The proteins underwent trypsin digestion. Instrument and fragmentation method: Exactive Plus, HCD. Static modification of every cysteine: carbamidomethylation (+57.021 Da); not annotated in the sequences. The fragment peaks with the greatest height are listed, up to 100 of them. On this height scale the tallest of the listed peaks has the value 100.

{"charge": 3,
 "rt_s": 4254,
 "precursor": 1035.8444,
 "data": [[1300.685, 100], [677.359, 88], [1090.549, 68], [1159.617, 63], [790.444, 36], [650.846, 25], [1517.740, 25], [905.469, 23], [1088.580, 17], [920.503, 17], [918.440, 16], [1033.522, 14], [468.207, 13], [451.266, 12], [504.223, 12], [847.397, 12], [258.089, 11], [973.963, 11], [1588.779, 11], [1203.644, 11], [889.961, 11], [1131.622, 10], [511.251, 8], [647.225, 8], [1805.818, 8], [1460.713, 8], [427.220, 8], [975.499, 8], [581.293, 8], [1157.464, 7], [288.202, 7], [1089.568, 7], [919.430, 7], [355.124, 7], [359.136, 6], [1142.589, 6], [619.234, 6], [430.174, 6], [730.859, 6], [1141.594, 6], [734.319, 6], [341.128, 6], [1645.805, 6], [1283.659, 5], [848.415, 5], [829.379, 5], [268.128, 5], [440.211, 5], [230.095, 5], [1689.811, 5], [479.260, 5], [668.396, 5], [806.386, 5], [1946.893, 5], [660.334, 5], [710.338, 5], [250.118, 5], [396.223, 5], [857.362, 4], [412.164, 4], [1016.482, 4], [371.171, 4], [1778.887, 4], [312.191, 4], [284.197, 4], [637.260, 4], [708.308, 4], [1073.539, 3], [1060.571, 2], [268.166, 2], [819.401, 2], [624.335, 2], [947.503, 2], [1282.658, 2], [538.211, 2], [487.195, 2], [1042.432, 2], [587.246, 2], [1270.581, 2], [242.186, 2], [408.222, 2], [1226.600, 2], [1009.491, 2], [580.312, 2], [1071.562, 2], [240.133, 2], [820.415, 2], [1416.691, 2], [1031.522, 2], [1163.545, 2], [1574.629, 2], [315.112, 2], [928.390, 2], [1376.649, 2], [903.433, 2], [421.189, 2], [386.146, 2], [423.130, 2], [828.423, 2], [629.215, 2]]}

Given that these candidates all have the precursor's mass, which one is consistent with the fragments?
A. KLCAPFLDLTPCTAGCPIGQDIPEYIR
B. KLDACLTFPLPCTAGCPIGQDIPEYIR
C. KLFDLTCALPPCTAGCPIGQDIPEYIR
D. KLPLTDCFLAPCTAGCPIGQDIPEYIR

Candidate D, KLPLTDCFLAPCTAGCPIGQDIPEYIR.

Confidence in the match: near certain
Peak labels: int PC-CO 230.095, b2 242.186, int PC 258.089, int PIG 268.166, y2 288.202, int PLT 312.191, int GCP 315.112, int PCT-H2O 341.128, int PCT 359.136, int CPI 371.171, int AGCP 386.146, int PIGQ 396.223, int CFL 421.189, int DCF 423.130, int PLTD 427.220, int APCT 430.174, y3 451.266, int PCTAG 487.195, int PIGQD 511.251, y4 580.312, int PLTDC 587.246, int PIGQDI 624.335, int PCTAGC 647.225, y11++ 650.846, y5-NH3 660.334, b6 668.396, y5 677.359, y12++ 730.859, int PLTDCF 734.319, y6 790.444, b7 828.423, b16++ 903.433, y7 905.469, a8 947.503, y17++ 973.963, b8 975.499, y8 1033.522, b9-NH3 1071.562, y9-NH3 1073.539, b9 1088.580, y9 1090.549, a10 1131.622, b10-H2O 1141.594, b10-NH3 1142.589, b10 1159.617, y10 1203.644, y11-H2O 1282.658, y11-NH3 1283.659, y11 1300.685, b12 1416.691, y12 1460.713, b13 1517.740, b14 1588.779, b15 1645.805, y15 1689.811, b16 1805.818, y17 1946.893